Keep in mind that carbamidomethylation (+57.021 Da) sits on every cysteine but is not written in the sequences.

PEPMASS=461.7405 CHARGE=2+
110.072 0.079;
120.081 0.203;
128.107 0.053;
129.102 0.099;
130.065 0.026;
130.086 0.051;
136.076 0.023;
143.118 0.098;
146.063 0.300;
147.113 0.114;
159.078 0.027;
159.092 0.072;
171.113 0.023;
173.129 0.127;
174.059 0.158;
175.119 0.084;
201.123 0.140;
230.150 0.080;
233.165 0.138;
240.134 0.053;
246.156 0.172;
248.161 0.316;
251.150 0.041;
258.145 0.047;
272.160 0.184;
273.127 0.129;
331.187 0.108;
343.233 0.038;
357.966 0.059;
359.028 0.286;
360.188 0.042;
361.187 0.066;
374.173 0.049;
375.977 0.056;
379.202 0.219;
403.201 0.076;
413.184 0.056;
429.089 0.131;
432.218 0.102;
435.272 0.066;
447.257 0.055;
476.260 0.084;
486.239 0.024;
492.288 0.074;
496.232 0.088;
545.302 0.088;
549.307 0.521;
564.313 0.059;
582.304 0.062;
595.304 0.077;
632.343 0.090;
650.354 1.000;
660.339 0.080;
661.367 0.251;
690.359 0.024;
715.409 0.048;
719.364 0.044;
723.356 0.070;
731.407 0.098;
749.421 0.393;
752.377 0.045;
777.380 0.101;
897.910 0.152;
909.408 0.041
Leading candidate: (ac)-MVTGLMTK
Reliability: near certain, 99%
PTMs: acetylation on the N-terminus | Elemental formula: C39H71N9O12S2 | Theoretical neutral mass: 921.4664 Da | Precursor mass error: +0.1 ppm | Matched intensity: 59% | Protein: Mitoguardin 2 (MIGA2, Q7L4E1) | Position in protein: 380-387 | Organism: Homo sapiens | Residues the ladder does not order: none
Peak identities: y1 (147.113), y2 (248.161), y3 (379.202), y4 (492.288), y5 (549.307), y6 (650.354), y7 (749.421), b1 (174.059), b2 (273.127), b3 (374.173), y1-H2O (129.102), y1-NH3 (130.086), y2-H2O (230.150), y3-H2O (361.187), y6-H2O (632.343), y7-H2O (731.407), b4-H2O (413.184), a1 (146.063), internal GL-CO (143.118), internal TG (159.078), internal GL (171.113), internal VT-CO (173.129), internal VT (201.123), internal VTG-H2O (240.134), internal VTG (258.145), internal TGL (272.160), internal TGLM (403.201)

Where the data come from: Sample: Homo sapiens. Fragmented by HCD.